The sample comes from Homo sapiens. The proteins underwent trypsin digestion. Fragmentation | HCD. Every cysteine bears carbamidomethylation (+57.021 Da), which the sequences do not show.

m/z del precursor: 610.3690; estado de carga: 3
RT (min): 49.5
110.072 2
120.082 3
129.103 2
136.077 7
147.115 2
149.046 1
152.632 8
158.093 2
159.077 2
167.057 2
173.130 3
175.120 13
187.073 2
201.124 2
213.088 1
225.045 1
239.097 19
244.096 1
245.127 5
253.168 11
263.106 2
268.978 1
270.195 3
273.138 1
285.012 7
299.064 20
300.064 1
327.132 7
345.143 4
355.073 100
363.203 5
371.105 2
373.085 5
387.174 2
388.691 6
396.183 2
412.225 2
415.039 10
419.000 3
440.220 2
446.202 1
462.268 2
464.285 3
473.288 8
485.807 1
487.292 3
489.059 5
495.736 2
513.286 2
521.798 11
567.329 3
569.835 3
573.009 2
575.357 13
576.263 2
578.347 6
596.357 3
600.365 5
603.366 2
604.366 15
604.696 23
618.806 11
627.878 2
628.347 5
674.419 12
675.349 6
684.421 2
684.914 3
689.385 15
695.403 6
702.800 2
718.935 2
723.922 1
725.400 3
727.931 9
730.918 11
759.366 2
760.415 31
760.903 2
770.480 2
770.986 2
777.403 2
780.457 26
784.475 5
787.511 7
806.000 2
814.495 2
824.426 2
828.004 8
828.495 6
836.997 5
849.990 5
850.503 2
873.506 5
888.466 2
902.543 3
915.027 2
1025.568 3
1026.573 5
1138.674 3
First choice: LRVAYAPRDLVISISR
P(correct): 0.99
Also possible: n/a
Modified residues: none
Calculated monoisotopic mass: 1828.0683 Da
Share of listed intensity explained: 37%
Backbone bonds with an ion: 13 of 15
Order not fixed by the main ion series: L1-R2, P7-R8
Fragment annotation: {"136.077": "Y immonium", "158.093": "y1-NH3", "175.120": "y1", "245.127": "y2-NH3", "253.168": "b2-NH3", "270.195": "b2", "462.268": "y4", "464.285": "b8++", "513.286": "b9-NH3++", "521.798": "b9++", "569.835": "y10-NH3++", "575.357": "y5", "578.347": "y10++", "603.366": "b5", "604.366": "prec-H2O+++", "604.696": "prec-NH3+++", "627.878": "b11++", "674.419": "y6", "684.421": "b12++", "695.403": "y12++", "718.935": "b13-H2O++", "727.931": "b13++", "730.918": "y13++", "770.480": "y7-NH3", "780.457": "y14++", "784.475": "b14++", "787.511": "y7", "828.004": "b15++", "849.990": "y15-NH3++", "902.543": "y8", "1025.568": "b9-NH3", "1138.674": "y10-NH3"}